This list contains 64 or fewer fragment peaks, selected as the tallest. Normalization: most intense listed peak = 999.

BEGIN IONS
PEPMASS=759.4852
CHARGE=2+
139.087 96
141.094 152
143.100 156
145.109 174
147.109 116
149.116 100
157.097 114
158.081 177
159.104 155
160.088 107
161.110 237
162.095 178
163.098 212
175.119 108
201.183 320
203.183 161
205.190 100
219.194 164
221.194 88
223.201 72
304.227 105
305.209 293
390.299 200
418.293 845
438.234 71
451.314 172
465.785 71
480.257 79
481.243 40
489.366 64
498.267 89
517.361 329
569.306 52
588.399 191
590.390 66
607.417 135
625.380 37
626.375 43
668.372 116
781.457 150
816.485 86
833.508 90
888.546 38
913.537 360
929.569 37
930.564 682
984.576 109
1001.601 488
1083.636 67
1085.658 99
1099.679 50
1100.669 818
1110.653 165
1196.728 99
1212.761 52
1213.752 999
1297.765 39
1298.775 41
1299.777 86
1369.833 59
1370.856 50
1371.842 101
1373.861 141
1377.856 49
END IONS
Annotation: 451.31 is y1 +K(+304.21), 607.42 is y2 +R, 833.51 is y4 +PE, 930.56 is y5 +P, 465.79 is y5++, 1001.60 is y6 +A, 1100.67 is y7 +V, 418.29 is b1 +(+304.21)-I, 517.36 is b2 +V, 588.40 is b3 +A, 590.39 is y2-NH3, 816.49 is y4-NH3, 913.54 is y5-NH3, 984.58 is y6-NH3, 1083.64 is y7-NH3, 390.30 is a1, 489.37 is a2, 480.26 is int PPER, 305.21 is cleaved tag
Best candidate: (+304.21)-IVAPPERK(+304.21)
Est. probability: 99%
Competing matches: none found
Modifications: an iTRAQ 8-plex tag on the N-terminus and an iTRAQ 8-plex tag on K8 | Monoisotopic mass: 1516.9551 Da | Intensity explained: 47% | Bond coverage: 6 of 7 | Measured neutral mass: 1516.956 Da | Residues the ladder does not order: P5-E6

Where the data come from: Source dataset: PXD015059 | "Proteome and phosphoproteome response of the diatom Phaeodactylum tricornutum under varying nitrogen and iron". The sample was obtained from Phaeodactylum tricornutum. For digestion, trypsin was used. The instrument used was LTQ Orbitrap Velos.